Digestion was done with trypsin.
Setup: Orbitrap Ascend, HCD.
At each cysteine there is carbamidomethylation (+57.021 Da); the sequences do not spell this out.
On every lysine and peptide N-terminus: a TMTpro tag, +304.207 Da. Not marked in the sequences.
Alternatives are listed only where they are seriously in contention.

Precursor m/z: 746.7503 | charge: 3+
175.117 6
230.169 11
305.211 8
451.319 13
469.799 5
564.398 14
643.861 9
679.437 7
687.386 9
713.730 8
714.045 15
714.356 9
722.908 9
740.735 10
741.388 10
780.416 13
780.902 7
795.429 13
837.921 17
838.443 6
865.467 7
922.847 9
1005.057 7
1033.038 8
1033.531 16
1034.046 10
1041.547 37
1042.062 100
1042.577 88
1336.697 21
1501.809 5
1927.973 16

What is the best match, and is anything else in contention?
KSNFSNSADDIK
Reliability: high
Other candidates: none close

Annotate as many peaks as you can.
451.319 is y1, 564.398 is y2, 679.437 is y3, 469.799 is b3^2, 643.861 is b6^2, 687.386 is b7^2, 722.908 is b8^2, 780.416 is b9^2, 837.921 is b10^2